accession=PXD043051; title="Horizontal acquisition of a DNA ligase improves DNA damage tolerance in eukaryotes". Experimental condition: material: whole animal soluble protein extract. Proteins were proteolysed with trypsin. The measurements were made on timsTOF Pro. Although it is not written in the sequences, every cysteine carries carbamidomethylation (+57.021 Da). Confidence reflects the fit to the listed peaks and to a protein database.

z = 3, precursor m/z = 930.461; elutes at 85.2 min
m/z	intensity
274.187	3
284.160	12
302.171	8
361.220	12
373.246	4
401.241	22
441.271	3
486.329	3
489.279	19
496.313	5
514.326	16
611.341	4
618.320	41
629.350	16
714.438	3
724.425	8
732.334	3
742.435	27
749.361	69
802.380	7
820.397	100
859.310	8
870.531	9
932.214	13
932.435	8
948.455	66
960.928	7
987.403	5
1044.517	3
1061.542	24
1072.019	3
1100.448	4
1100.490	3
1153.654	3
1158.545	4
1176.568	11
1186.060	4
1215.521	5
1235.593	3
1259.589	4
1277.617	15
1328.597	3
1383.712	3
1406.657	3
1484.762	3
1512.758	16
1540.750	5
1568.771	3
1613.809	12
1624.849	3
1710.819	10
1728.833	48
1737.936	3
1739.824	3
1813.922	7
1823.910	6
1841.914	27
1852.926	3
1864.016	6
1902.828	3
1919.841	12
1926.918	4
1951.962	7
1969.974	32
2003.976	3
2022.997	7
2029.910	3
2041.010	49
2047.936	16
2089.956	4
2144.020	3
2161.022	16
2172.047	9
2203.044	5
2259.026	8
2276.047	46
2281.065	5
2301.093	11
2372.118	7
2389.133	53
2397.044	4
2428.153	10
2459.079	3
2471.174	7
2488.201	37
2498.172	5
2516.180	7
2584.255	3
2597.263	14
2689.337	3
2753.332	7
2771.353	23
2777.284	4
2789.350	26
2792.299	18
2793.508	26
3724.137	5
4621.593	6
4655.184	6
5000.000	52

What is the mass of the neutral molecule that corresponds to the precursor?
It comes to 2788.361 Da, via (m/z − 1.00728) × 3.

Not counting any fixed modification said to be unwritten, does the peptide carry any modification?
Negative.

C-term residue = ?
Arginine, R.

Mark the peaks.
274.187: y2
361.220: y3
302.171: b3
401.241: b4
514.326: b5
629.350: b6
742.435: b7
870.531: b8
1153.654: b10
1383.712: b12
1512.758: b13
1613.809: b14
1728.833: b15
1841.914: b16
1969.974: b17
2041.010: b18
2172.047: b19
2301.093: b20
2144.020: y18-NH3
1072.019: y18-H2O++
2372.118: y20-NH3
284.160: b3-H2O
496.313: b5-H2O
611.341: b6-H2O
724.425: b7-H2O
1710.819: b15-H2O
1823.910: b16-H2O
1951.962: b17-H2O
2022.997: b18-H2O
2597.263: b23-H2O
373.246: a4
486.329: a5
714.438: a7
1484.762: a13
1813.922: a16
441.271: int IVLD

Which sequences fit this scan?
STIVLDIKPWDDETDLQAMEKSVR
Estimated confidence: 0.90
Alternatives: none

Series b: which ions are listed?
b3, b4, b5, b6, b7, b8, b10, b12, b13, b14, b15, b16, b17, b18, b19 and b20.

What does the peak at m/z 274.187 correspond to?
m/z 274.187 is due to y2, that is, the last 2 residues (VR), charge 1+.

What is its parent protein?
Translation elongation factor EF1B beta/delta subunit guanine nucleotide exchange domain-containing protein (XAT740_LOCUS48664, A0A816BGL2, Adineta ricciae), residues 176 to 199.